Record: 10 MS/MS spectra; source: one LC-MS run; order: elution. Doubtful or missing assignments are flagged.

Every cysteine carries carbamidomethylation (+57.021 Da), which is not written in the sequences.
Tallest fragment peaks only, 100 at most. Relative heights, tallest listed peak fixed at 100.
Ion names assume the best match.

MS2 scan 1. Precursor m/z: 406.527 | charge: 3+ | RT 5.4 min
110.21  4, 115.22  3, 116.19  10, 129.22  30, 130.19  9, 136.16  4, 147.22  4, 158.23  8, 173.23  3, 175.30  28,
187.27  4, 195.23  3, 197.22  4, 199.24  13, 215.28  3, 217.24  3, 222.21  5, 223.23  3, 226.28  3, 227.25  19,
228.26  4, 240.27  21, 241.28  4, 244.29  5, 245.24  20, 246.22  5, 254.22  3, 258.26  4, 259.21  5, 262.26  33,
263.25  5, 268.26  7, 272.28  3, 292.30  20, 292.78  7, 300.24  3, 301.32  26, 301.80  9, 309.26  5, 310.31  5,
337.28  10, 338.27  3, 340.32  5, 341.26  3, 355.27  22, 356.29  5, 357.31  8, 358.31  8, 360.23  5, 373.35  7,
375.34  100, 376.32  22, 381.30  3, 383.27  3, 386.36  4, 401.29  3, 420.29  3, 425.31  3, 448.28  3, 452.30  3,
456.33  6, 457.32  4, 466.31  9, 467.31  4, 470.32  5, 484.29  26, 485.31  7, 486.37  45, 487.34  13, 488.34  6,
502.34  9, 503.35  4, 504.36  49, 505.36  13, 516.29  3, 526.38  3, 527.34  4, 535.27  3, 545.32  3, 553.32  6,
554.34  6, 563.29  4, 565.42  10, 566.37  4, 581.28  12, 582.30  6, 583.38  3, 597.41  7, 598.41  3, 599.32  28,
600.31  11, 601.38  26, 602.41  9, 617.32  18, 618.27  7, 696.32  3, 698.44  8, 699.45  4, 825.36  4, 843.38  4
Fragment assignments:
  175.30 y1
  262.26 y2
  375.34 y3
  504.36 y4
  601.38 y5
  301.32 y5^2+
  258.26 b2
  373.35 b3
  502.34 b4
  617.32 b5
  843.38 b7
  158.23 y1-NH3
  245.24 y2-NH3
  357.31 y3-H2O
  486.37 y4-H2O
  292.30 y5-H2O^2+
  240.27 b2-H2O
  355.27 b3-H2O
  484.29 b4-H2O
  599.32 b5-H2O
  376.32 y3 isotope
  503.35 b4 isotope
  505.36 y4 isotope
  600.31 b5-H2O isotope
  602.41 y5 isotope
  618.27 b5 isotope
Rank 1: EKDEDPELSR
Chance of being right: 99%
Alternatives: -

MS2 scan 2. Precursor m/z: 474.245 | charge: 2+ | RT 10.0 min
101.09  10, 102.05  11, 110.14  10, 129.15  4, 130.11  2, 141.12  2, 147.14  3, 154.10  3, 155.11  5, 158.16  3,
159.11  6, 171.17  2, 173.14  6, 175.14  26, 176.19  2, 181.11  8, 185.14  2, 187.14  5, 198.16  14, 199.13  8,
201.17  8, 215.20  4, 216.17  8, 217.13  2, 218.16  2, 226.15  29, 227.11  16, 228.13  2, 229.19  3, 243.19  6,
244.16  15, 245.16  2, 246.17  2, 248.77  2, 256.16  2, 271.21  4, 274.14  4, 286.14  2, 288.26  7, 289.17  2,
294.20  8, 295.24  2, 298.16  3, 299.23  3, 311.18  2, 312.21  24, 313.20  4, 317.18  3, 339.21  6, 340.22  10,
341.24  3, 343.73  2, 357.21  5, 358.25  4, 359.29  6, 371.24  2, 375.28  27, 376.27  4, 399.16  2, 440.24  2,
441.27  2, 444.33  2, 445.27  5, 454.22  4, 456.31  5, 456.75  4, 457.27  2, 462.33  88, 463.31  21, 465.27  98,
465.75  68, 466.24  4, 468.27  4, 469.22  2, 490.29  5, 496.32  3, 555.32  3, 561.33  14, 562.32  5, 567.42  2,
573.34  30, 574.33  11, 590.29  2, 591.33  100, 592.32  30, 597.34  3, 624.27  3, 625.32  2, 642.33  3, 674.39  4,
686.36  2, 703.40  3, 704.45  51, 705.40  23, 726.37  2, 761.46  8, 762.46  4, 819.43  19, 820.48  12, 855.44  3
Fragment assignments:
  175.14 y1
  288.26 y2
  375.28 y3
  462.33 y4
  591.33 y5
  704.45 y6
  819.43 y7
  244.16 b2
  357.21 b3
  573.34 b5
  158.16 y1-NH3
  271.21 y2-NH3
  444.33 y4-H2O
  445.27 y4-NH3
  226.15 b2-H2O
  339.21 b3-H2O
  340.22 b3-NH3
  468.27 b4-H2O
  555.32 b5-H2O
  642.33 b6-H2O
  101.09 a1
  216.17 a2
  465.27 parent-H2O^2+
  376.27 y3 isotope
  463.31 y4 isotope
  592.32 y5 isotope
  705.40 y6 isotope
  820.48 y7 isotope
Rank 1: QDIESSIR
Chance of being right: 99%
Alternatives: -

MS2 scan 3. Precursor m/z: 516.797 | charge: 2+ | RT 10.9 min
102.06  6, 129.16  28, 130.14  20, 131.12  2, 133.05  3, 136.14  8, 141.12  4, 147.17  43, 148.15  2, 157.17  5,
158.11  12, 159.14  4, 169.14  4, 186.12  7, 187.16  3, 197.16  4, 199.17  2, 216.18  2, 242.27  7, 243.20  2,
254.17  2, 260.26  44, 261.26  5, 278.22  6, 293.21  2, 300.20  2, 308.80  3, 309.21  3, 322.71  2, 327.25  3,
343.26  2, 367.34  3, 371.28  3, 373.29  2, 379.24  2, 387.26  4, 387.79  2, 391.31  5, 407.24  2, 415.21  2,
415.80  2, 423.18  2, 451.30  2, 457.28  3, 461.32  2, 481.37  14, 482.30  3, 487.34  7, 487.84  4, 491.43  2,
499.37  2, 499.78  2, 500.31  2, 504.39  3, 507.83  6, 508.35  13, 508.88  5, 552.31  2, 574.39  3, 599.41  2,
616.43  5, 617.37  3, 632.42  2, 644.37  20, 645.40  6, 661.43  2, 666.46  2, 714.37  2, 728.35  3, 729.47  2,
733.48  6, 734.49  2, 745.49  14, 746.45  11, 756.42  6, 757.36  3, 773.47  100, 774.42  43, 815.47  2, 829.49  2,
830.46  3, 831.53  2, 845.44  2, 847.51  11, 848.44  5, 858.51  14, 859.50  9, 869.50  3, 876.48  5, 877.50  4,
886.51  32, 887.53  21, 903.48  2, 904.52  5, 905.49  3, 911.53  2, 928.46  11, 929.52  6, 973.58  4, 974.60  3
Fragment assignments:
  147.17 y1
  260.26 y2
  876.48 y7
  254.17 b2
  367.34 b3
  481.37 b4
  644.37 b5
  773.47 b6
  886.51 b7
  242.27 y2-H2O
  371.28 y3-H2O
  756.42 b6-NH3
  869.50 b7-NH3
  616.43 a5
  745.49 a6
  129.16 a1 or y1-H2O
  858.51 y7-H2O or a7
  136.14 Y immonium
  482.30 b4 isotope
  645.40 b5 isotope
  757.36 b6-NH3 isotope
  774.42 b6 isotope
  887.53 b7 isotope
Rank 1: RPLNYELK
Chance of being right: 99%
Alternatives: -

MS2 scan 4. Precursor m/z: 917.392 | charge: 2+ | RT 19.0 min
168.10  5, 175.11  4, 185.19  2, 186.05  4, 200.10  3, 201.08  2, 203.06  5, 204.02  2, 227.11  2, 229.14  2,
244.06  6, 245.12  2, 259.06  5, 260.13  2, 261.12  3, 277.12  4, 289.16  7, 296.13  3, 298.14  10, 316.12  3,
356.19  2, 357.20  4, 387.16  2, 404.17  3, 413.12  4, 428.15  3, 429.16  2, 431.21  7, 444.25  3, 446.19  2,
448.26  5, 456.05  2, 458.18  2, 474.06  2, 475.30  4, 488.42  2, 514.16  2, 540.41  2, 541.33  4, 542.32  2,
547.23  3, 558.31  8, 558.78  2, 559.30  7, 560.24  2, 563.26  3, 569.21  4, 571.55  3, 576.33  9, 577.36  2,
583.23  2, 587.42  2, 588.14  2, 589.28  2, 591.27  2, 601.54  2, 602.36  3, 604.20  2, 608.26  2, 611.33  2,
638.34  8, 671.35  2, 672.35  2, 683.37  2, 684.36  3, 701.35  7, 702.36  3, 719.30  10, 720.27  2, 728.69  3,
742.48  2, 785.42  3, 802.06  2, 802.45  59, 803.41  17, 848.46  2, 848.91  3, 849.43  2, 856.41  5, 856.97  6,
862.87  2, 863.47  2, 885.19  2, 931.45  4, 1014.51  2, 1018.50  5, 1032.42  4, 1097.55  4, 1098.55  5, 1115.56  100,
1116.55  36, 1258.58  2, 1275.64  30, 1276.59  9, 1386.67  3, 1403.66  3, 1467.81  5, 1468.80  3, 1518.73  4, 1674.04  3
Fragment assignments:
  289.16 y2
  475.30 y3
  576.33 y4
  802.45 y6
  931.45 y7
  1018.50 y8
  1115.56 y9
  1275.64 y10
  638.34 y10^2+
  1403.66 y11
  1518.73 y12
  203.06 b2
  316.12 b3
  431.21 b4
  719.30 b6
  1032.42 b9
  785.42 y6-NH3
  1097.55 y9-H2O
  1098.55 y9-NH3
  1386.67 y11-NH3
  185.19 b2-H2O
  298.14 b3-H2O
  413.12 b4-H2O
  541.33 b5-H2O
  701.35 b6-H2O
  1014.51 b9-H2O
  577.36 y4 isotope
  720.27 b6 isotope
  803.41 y6 isotope
  1116.55 y9 isotope
  1276.59 y10 isotope
Rank 1: DSLDQCPSEPETWNR
Chance of being right: 99%
Alternatives: -

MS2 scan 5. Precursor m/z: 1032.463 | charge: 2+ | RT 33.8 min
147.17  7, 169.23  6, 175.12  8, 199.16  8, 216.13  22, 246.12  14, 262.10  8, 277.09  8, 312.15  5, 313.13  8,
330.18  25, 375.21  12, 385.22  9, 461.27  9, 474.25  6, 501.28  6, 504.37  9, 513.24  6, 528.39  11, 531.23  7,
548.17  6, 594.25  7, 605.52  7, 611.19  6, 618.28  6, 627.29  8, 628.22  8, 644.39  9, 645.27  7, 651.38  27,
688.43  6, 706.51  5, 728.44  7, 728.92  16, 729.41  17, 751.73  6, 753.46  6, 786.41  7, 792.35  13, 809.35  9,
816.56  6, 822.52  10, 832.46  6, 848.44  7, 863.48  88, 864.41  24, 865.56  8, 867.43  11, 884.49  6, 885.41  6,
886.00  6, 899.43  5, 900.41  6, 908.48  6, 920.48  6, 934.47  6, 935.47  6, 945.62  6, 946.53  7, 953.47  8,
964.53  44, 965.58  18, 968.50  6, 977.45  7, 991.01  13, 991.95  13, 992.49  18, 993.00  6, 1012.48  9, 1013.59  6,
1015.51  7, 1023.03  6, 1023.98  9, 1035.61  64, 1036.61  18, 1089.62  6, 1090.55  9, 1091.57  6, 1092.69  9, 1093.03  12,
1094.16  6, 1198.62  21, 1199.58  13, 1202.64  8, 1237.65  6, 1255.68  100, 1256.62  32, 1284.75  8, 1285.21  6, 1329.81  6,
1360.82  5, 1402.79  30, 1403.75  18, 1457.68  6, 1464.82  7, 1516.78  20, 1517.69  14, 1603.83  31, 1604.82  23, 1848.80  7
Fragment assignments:
  175.12 y1
  262.10 y2
  375.21 y3
  504.37 y4
  651.38 y5
  863.48 y7
  964.53 y8
  1035.61 y9
  1198.62 y10
  1255.68 y11
  1402.79 y12
  1516.78 y13
  1603.83 y14
  1848.80 y16
  216.13 b2
  330.18 b3
  461.27 b4
  548.17 b5
  809.35 b7
  946.53 y8-H2O
  1237.65 y11-H2O
  199.16 b2-NH3
  312.15 b3-H2O
  313.13 b3-NH3
  531.23 b5-NH3
  644.39 b6-H2O
  792.35 b7-NH3
  848.44 b8-H2O
  1012.48 b9-NH3
  864.41 y7 isotope
  965.58 y8 isotope
  1013.59 b9-NH3 isotope
  1036.61 y9 isotope
  1199.58 y10 isotope
  1256.62 y11 isotope
  1403.75 y12 isotope
  1517.69 y13 isotope
  1604.82 y14 isotope
Rank 1: SQNMSNFGYATPDFEISR
Chance of being right: 99%
Alternatives: -

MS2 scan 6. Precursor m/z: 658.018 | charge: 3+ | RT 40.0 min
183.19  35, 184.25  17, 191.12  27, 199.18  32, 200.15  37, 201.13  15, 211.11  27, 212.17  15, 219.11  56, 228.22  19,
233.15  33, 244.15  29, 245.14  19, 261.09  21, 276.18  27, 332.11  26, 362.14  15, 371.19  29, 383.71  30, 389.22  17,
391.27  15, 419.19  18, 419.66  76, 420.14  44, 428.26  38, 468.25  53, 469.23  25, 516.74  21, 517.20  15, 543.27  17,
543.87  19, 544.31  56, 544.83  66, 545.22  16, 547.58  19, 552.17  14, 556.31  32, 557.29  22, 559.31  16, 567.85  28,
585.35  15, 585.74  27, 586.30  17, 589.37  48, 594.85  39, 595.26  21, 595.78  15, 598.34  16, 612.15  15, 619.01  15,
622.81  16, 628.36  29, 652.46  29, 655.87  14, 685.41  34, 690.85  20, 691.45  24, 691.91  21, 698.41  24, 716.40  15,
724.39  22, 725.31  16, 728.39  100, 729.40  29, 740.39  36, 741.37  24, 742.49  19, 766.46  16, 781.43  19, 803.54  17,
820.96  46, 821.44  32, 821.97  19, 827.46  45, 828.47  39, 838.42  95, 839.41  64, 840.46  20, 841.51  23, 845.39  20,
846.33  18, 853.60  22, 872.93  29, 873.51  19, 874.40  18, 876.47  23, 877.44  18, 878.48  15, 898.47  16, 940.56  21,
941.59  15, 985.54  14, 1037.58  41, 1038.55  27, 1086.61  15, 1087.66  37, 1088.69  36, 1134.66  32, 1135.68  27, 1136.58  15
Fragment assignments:
  838.42 y7
  985.54 y8
  598.34 y10^2+
  690.85 y13^2+
  820.96 y15^2+
  219.11 b2
  332.11 b3
  1134.66 b11
  567.85 b11^2+
  586.30 y5-H2O
  724.39 y6-NH3
  191.12 a2
  371.19 y3-NH3 or y6^2+
  839.41 y7 isotope
  1135.68 b11 isotope
Rank 1: FAIPYAGGPLFPHESQLK
Chance of being right: 90%
Alternatives: -

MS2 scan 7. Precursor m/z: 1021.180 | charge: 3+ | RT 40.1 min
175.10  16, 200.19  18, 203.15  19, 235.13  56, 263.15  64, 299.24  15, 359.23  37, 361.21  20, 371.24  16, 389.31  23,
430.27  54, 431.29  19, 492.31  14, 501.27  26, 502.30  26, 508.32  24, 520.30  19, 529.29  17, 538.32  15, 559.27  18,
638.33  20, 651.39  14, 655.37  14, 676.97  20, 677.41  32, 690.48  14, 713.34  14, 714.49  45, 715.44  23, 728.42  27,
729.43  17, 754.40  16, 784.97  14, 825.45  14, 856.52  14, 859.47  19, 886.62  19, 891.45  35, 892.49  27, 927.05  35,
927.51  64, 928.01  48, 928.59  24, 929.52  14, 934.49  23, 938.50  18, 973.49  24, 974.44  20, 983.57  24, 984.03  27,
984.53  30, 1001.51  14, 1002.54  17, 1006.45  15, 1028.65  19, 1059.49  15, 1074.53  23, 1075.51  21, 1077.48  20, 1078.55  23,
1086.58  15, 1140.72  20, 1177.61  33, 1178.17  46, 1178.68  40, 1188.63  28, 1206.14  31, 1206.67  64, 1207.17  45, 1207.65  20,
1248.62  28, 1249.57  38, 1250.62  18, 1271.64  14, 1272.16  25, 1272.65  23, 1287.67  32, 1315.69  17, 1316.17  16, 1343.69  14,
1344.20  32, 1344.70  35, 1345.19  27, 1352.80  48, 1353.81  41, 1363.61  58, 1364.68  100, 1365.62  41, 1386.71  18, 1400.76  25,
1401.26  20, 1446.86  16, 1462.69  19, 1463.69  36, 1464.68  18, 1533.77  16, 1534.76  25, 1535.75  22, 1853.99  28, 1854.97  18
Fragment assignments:
  389.31 y3
  714.49 y6
  1140.72 y10
  1352.80 y12
  676.97 y12^2+
  927.05 y17^2+
  983.57 y18^2+
  1177.61 y22^2+
  1206.14 y23^2+
  1271.64 y24^2+
  1343.69 y26^2+
  263.15 b2
  520.30 b5
  651.39 b6
  371.24 y3-H2O
  825.45 y7-NH3
  1078.55 b11-H2O
  235.13 a2
  492.31 a5
  715.44 y6 isotope
  1353.81 y12 isotope
Rank 1: YVIGSMGPSGFLPSSNDPDLGQKPLDEIK
Chance of being right: 90%
Alternatives: -

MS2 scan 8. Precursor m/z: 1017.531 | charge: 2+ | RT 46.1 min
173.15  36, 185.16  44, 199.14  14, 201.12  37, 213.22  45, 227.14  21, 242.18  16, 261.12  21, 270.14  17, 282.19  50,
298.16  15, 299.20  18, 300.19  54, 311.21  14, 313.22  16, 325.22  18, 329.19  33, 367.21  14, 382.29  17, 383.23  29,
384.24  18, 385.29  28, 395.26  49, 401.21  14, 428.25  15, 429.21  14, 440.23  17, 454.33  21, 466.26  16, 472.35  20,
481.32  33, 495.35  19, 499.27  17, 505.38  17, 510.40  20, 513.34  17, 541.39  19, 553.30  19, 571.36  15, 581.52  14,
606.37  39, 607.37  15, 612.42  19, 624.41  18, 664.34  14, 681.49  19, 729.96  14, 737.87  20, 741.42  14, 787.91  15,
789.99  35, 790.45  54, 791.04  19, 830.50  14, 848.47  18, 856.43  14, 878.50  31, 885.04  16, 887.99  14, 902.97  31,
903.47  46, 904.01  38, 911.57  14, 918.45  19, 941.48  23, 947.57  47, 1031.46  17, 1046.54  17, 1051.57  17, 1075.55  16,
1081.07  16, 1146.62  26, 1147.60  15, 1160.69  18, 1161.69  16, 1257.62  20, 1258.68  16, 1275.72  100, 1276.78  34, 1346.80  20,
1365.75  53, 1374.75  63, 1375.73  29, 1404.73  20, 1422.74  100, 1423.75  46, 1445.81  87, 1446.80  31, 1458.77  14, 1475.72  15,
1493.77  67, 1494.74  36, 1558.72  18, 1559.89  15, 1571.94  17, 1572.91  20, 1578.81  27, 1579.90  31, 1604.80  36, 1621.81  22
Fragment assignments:
  261.12 y2
  941.48 y8
  1365.75 y12
  1422.74 y13
  1493.77 y14
  1621.81 y15
  911.57 y17^2+
  213.22 b2
  300.19 b3
  541.39 b5
  612.42 b6
  1458.77 b14
  1571.94 b15
  1404.73 y13-H2O
  1475.72 y14-H2O
  282.19 b3-H2O
  395.26 b4-H2O
  1075.55 b11-H2O
  185.16 a2
  385.29 a4
  513.34 a5
  1423.75 y13 isotope
  1494.74 y14 isotope
  1572.91 b15 isotope
Rank 1: VISIQAGPNNVHDILDSLE
Chance of being right: 99%
Alternatives: -

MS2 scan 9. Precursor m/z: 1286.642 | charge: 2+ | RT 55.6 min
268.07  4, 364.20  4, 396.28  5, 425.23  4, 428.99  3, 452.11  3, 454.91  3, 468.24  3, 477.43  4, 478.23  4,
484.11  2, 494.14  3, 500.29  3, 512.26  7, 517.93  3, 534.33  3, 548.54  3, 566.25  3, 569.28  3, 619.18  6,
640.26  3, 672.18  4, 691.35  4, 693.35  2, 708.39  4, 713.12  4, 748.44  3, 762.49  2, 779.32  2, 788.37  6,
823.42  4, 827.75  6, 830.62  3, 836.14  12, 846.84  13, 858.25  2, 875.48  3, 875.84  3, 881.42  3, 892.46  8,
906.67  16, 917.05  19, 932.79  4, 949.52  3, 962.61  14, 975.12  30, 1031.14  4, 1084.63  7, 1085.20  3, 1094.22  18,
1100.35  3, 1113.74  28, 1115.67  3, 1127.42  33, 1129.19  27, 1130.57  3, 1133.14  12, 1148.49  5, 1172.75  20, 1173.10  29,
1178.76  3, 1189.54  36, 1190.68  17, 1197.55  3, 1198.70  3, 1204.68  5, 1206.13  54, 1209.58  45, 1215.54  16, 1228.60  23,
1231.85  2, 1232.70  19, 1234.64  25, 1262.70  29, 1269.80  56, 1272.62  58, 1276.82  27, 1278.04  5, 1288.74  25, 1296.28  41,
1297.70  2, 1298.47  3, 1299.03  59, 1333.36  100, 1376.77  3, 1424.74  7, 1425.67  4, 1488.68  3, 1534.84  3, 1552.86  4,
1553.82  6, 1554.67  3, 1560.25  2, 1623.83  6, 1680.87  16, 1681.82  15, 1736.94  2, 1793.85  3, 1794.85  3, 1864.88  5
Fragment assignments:
  364.20 y3
  477.43 y4
  619.18 y6
  1084.63 y10
  1197.55 y11
  1424.74 y14
  713.12 y14^2+
  1552.86 y16
  1623.83 y17
  1680.87 y18
  1793.85 y19
  1864.88 y20
  1031.14 y22^2+
  425.23 b3
  512.26 b4
  708.39 b6
  779.32 b7
  892.46 b8
  949.52 b9
  1148.49 b12
  1276.82 b14
  1488.68 b16
  1534.84 y16-H2O
  494.14 b4-H2O
  691.35 b6-NH3
  762.49 b7-NH3
  875.48 b8-NH3
  1130.57 b12-H2O
  484.11 a4
  1198.70 y11 isotope
  1425.67 y14 isotope
  1681.82 y18 isotope
  1794.85 y19 isotope
Rank 1: FYNSPVALGAGAGAVLGCTFAALGCK
Chance of being right: 90%
Alternatives: -

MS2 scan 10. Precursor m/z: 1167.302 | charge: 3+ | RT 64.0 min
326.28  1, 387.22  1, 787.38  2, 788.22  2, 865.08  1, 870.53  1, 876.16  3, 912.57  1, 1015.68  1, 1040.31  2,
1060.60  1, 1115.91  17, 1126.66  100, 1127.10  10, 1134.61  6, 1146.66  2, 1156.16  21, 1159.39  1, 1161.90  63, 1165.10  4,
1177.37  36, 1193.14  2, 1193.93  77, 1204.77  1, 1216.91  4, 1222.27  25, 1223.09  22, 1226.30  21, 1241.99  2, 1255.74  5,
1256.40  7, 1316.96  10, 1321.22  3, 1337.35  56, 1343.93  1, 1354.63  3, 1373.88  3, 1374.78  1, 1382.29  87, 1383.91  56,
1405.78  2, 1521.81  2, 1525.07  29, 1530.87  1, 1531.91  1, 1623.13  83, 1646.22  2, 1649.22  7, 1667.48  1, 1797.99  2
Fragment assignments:
  1373.88 y12
  1177.37 b27^2+
  1115.91 y22-H2O^2+
  1374.78 y12 isotope
Rank 1: ISSLVTGGGASAGPPLGPALGPLGVNIMEVINAINDK
Chance of being right: 60%
Alternatives: -

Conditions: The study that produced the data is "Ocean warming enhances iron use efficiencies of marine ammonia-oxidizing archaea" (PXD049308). Sample origin: Nitrosopumilus maritimus SCM1. Conditions of this sample: strain: SCM1; material: whole cells; medium: trace metal clean medium with 1 mM ammonia. The proteins underwent trypsin digestion. The data come from Orbitrap Fusion. Fragment tolerance: 0.5 m/z.